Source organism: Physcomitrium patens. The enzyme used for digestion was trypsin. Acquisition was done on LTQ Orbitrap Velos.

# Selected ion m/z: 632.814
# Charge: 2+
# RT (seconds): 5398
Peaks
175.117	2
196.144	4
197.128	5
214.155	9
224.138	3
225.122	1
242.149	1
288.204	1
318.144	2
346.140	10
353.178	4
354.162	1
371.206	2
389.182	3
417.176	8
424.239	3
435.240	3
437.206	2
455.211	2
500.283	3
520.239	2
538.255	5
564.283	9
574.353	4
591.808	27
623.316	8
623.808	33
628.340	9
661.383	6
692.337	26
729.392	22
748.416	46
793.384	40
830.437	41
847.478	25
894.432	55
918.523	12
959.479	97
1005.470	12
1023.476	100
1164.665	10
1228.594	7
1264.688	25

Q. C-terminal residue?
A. Arginine (R)

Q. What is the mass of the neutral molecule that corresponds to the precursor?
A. 1263.613 Da. Working: subtract the proton mass 1.00728 from the m/z, then multiply by 2.

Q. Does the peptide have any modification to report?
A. Yes, list oxidation on M8.

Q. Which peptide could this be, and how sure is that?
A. QIETTQEM(ox)IR - very high, 99%

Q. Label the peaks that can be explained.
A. 175.117 y1 | 214.155 a2 | 224.138 b2-H2O | 225.122 b2-NH3 | 242.149 b2 | 288.204 y2 | 353.178 b3-H2O | 354.162 b3-NH3 | 435.240 y3 | 455.211 b4-NH3 | 500.283 y4-CH4SO | 564.283 y4 | 623.808 precursor-H2O++ | 628.340 y5-CH4SO | 692.337 y5 | 729.392 y6-CH4SO | 793.384 y6 | 830.437 y7-CH4SO | 894.432 y7 | 959.479 y8-CH4SO | 1005.470 y8-H2O | 1023.476 y8

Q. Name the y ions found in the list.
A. y1, y2, y3, y4, y5, y6, y7 and y8.

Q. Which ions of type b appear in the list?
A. b2.

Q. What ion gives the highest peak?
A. m/z 1023.476 is labelled y8, which refers to the last 8 residues (ETTQEMIR), charge 1+.

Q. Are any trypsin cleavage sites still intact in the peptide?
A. There are none.